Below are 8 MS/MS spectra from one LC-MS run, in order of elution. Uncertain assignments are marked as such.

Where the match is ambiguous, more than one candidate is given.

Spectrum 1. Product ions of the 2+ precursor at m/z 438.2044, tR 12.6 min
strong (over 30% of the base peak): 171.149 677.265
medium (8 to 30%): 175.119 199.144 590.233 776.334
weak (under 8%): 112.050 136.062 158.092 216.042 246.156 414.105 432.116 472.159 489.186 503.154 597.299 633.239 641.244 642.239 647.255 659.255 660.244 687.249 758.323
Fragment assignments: 175.119 y1; 246.156 y2; 489.186 y3; 590.233 y4; 677.265 y5; 776.334 y6; 199.144 b2; 158.092 y1-NH3; 472.159 y3-NH3; 659.255 y5-H2O; 660.244 y5-NH3; 758.323 y6-H2O; 171.149 a2; 414.105 internal STY(ph)-H2O; 432.116 internal STY(ph); 503.154 internal STY(ph)A; 216.042 Y(ph) immonium
Possible sequences: {"VVSTY(ph)AR": "secure"}
Mods: phosphorylation on Y5; Matched intensity: 92%

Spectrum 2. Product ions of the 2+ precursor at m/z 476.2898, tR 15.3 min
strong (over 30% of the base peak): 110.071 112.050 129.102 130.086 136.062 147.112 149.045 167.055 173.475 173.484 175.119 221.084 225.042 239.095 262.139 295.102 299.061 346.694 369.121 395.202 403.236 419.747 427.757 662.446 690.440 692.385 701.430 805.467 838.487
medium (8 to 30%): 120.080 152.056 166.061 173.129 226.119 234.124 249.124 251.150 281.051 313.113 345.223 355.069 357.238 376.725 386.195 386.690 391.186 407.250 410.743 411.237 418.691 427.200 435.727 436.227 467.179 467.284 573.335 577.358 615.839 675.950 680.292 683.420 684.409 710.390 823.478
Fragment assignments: 147.112 y1; 262.139 y2; 701.430 y6; 838.487 y7; 419.747 y7^2+; 251.150 b2; 407.250 b3; 577.358 b5; 690.440 b6; 805.467 b7; 403.236 b7^2+; 129.102 y1-H2O; 130.086 y1-NH3; 683.420 y6-H2O; 684.409 y6-NH3; 410.743 y7-H2O^2+; 411.237 y7-NH3^2+; 662.446 a6; 467.284 parent-H2O^2+; 110.071 H immonium
Possible sequences: {"IHRLGLDK": "secure"}
Mods: none; Matched intensity: 36%

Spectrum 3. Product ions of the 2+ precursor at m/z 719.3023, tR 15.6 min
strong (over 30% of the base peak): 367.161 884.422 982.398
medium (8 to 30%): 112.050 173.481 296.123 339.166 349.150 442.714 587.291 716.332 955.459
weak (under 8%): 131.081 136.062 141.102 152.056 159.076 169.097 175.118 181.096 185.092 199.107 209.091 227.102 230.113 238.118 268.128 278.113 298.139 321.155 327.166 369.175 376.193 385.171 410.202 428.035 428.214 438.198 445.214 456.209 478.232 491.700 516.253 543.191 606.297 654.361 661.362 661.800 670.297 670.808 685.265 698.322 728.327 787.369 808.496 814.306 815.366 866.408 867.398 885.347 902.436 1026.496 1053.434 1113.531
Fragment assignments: 175.118 y1; 376.193 y3; 543.191 y4; 685.265 y6; 814.306 y7; 885.347 y8; 982.398 y9; 491.700 y9^2+; 1053.434 y10; 227.102 b2; 385.171 b4; 456.209 b5; 445.214 y4-H3PO4; 516.253 y5-H3PO4; 587.291 y6-H3PO4; 716.332 y7-H3PO4; 787.369 y8-H3PO4; 884.422 y9-H3PO4; 442.714 y9-H3PO4^2+; 955.459 y10-H3PO4; 478.232 y10-H3PO4^2+; 1026.496 y11-H3PO4; 1113.531 y12-H3PO4; 209.091 b2-H2O; 296.123 b3-H2O; 367.161 b4-H2O; 438.198 b5-H2O; 199.107 a2; 428.214 a5; 131.081 internal SA-CO; 141.102 internal AP-CO; 159.076 internal SA; 169.097 internal AP; 185.092 internal PS; 230.113 internal SAA; 298.139 internal PAE; 327.166 internal PSAA; 369.175 internal APAE
Possible sequences: {"EPSAAPAEAAS(ph)SNR": "probable", "EPSAAPAEAASS(ph)NR": "outside chance"}
Localization is not certain.
Mods: phosphorylation on S11; Matched intensity: 75%

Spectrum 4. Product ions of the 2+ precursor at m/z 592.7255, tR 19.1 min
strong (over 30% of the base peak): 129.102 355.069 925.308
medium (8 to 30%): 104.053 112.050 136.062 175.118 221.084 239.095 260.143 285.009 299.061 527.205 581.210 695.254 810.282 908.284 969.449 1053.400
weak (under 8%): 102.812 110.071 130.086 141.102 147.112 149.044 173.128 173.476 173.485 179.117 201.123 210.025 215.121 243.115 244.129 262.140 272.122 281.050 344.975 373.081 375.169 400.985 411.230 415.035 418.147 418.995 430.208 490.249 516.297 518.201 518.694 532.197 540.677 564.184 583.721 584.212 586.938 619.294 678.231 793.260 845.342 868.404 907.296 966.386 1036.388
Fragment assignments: 175.118 y1; 418.147 y2; 581.210 y3; 695.254 y4; 810.282 y5; 925.308 y6; 1053.400 y7; 527.205 y7^2+; 260.143 b2; 375.169 b3; 564.184 y3-NH3; 678.231 y4-NH3; 793.260 y5-NH3; 907.296 y6-H2O; 908.284 y6-NH3; 518.201 y7-H2O^2+; 518.694 y7-NH3^2+; 243.115 b2-NH3; 583.721 parent-H2O^2+; 584.212 parent-NH3^2+; 244.129 internal KD; 104.053 M immonium
Possible sequences: {"MKDDNYY(ph)R": "probable"}
Mods: phosphorylation on Y7; Matched intensity: 42%

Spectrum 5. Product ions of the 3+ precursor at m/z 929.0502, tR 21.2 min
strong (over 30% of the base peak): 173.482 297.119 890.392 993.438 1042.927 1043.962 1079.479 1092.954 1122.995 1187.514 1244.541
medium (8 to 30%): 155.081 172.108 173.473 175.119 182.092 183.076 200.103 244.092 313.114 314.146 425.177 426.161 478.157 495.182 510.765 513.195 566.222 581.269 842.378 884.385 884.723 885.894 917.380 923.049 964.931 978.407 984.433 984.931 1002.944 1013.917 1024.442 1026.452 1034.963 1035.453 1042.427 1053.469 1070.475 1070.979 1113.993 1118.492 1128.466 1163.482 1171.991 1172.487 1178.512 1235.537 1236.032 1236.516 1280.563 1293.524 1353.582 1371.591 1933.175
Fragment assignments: 175.119 y1; 581.269 y5; 1024.442 y10; 1187.514 y11; 1371.591 y13; 978.407 y18^2+; 1013.917 y19^2+; 1042.427 y20^2+; 1092.954 y21^2+; 1128.466 y22^2+; 1171.991 y23^2+; 1236.516 y24^2+; 1293.524 y25^2+; 200.103 b2; 314.146 b3; 917.380 b10; 1353.582 y13-H2O; 842.378 y16-H3PO4^2+; 885.894 y17-H3PO4^2+; 964.931 y19-H3PO4^2+; 993.438 y20-H3PO4^2+; 1043.962 y21-H3PO4^2+; 1079.479 y22-H3PO4^2+; 1122.995 y23-H3PO4^2+; 1163.482 y23-NH3^2+; 1244.541 y25-H3PO4^2+; 182.092 b2-H2O; 183.076 b2-NH3; 297.119 b3-NH3; 425.177 b4-H2O; 426.161 b4-NH3; 513.195 b5-NH3; 172.108 a2; 923.049 parent-H2O^3+; 244.092 internal NE; 1042.927 y20^2+ M+1; 1172.487 y23^2+ M+1
Possible sequences: {"QANESATGASSSS(ph)RPSYGGNSQGGYER": "uncertain", "QANESATGASSS(ph)SRPSYGGNSQGGYER": "uncertain", "QANESATGASSSSRPS(ph)YGGNSQGGYER": "outside chance"}
Localization is not certain.

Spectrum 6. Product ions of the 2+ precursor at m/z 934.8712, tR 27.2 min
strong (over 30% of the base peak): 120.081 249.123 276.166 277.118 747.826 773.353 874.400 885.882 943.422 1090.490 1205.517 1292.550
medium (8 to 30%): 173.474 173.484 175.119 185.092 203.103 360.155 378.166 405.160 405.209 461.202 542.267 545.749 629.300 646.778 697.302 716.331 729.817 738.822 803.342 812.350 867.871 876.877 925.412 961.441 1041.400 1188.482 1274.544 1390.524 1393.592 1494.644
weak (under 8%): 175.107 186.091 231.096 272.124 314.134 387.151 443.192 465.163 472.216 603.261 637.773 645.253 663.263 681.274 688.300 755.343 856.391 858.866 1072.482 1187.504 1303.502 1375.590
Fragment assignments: 175.119 y1; 276.166 y2; 405.209 y3; 542.267 y4; 629.300 y5; 716.331 y6; 773.353 y7; 874.400 y8; 1041.400 y9; 1303.502 y11; 1390.524 y12; 277.118 b2; 378.166 b3; 681.274 b6; 755.343 y7-H2O; 856.391 y8-H2O; 943.422 y9-H3PO4; 472.216 y9-H3PO4^2+; 1090.490 y10-H3PO4; 545.749 y10-H3PO4^2+; 1205.517 y11-H3PO4; 603.261 y11-H3PO4^2+; 1292.550 y12-H3PO4; 646.778 y12-H3PO4^2+; 1393.592 y13-H3PO4; 697.302 y13-H3PO4^2+; 1494.644 y14-H3PO4; 747.826 y14-H3PO4^2+; 812.350 y15-H3PO4^2+; 360.155 b3-H2O; 461.202 b4-H2O; 663.263 b6-H2O; 249.123 a2; 885.882 parent-H3PO4^2+; 175.107 internal TT-CO; 185.092 internal TT-H2O; 203.103 internal TT; 231.096 internal ET; 405.160 internal TTSD; 120.081 F immonium
Possible sequences: {"FETTSDFS(ph)TGSSHETR": "probable", "FETTSDFST(ph)GSSHETR": "outside chance"}
Localization is not certain.
Mods: phosphorylation on S8; Matched intensity: 83%

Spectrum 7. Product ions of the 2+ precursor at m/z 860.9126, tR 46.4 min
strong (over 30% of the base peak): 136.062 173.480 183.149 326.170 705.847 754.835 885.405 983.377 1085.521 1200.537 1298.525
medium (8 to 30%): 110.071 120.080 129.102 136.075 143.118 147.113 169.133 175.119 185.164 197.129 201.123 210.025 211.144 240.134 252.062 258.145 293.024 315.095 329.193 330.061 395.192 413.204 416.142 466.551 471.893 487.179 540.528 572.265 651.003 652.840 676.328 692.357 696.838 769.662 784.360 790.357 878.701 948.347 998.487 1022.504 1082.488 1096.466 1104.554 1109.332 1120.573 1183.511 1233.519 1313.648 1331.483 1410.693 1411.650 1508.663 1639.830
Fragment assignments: 175.119 y1; 329.193 y3; 983.377 y8; 1096.466 y9; 1298.525 y11; 1508.663 y13; 754.835 y13^2+; 784.360 y7-H3PO4; 885.405 y8-H3PO4; 998.487 y9-H3PO4; 1085.521 y10-H3PO4; 1200.537 y11-H3PO4; 1410.693 y13-H3PO4; 705.847 y13-H3PO4^2+; 185.164 a2; 326.170 internal PLD; 413.204 internal PLDS
Possible sequences: {"VLPLDSLTDEQT(ph)GPR": "secure"}
Mods: phosphorylation on T12; Matched intensity: 41%

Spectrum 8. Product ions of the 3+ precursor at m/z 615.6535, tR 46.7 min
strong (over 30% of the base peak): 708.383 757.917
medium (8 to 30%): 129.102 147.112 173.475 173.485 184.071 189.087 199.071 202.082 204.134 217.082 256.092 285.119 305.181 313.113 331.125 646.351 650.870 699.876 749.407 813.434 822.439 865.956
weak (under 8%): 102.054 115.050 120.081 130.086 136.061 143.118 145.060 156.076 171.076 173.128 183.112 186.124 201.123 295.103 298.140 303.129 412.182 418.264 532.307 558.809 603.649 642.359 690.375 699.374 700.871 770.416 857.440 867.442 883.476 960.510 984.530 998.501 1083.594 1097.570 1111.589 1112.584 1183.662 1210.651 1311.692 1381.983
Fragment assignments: 147.112 y1; 204.134 y2; 305.181 y3; 418.264 y4; 532.307 y5; 646.351 y6; 960.510 y9; 558.809 y10^2+; 650.870 y12^2+; 708.383 y13^2+; 757.917 y14^2+; 822.439 y15^2+; 865.956 y16^2+; 115.050 b2; 202.082 b3; 331.125 b4; 129.102 y1-H2O; 130.086 y1-NH3; 186.124 y2-H2O; 201.123 y4-NH3^2+; 642.359 y12-NH3^2+; 699.374 y13-H2O^2+; 699.876 y13-NH3^2+; 749.407 y14-NH3^2+; 813.434 y15-H2O^2+; 857.440 y16-NH3^2+; 184.071 b3-H2O; 313.113 b4-H2O; 412.182 b5-H2O; 303.129 a4; 145.060 internal GS; 189.087 internal SE-CO; 199.071 internal SE-H2O; 217.082 internal SE; 102.054 E immonium
Possible sequences: {"GGSEVDALRNSLNNLTGK": "secure"}
Mods: none; Matched intensity: 76%

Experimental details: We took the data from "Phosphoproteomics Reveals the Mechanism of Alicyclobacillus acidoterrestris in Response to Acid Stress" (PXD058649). The biological material was derived from Alicyclobacillus acidoterrestris. The study asks how the juice-spoilage bacterium Alicyclobacillus acidoterrestris responds to acid stress at the level of protein phosphorylation. Log-phase cells were moved into medium at pH 2.0, 2.5, 3.0 or 4.0 (control) for 20 or 60 minutes and analysed by quantitative phosphoproteomics. Cells ground in liquid nitrogen, lysed in urea buffer, TCA precipitated, trypsin digested, reduced and alkylated; phosphopeptides enriched; LC-MS/MS on Q Exactive HF. Experimental condition: material: cells; medium: AAM medium. Digestion of the proteins employed trypsin. Fragmentation: HCD; instrument: Q Exactive HF.